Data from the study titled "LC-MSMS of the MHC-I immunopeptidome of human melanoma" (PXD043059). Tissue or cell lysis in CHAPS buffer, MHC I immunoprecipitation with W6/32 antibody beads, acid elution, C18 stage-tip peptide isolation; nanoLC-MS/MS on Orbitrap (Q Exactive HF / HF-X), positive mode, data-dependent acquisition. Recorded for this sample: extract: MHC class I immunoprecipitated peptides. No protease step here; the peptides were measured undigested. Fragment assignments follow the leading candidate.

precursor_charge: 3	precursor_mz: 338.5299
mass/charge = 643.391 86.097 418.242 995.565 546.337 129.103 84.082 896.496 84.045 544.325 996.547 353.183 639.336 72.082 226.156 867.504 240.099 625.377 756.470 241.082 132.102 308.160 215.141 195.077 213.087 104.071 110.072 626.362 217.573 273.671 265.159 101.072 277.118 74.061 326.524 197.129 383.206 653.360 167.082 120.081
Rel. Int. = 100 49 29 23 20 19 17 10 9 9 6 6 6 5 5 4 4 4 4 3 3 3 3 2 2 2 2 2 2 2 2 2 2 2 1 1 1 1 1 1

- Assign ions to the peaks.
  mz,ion
418.242,y4
546.337,y5 +K
273.671,y5^2
643.391,y6 +P
756.470,y7 +I
896.496,b8
265.159,y5-NH3^2
625.377,y6-H2O
626.362,y6-NH3
867.504,y8-H2O
240.099,b2-H2O
241.082,b2-NH3
353.183,b3-H2O
101.072,a1
226.156,int(PK)
72.082,imm(V)
84.045,imm(E-H2O)
84.082,imm(K-NH3)
86.097,imm(L/I)

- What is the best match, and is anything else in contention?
  QEIPKSRGV
P(correct): 99%
Alternative assignments: none found

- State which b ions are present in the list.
  b8.

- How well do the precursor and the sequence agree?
  Theoretical m/z = 338.5295, thus error = +1.3 ppm.

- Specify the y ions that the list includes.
  y4, y5, y6 and y7.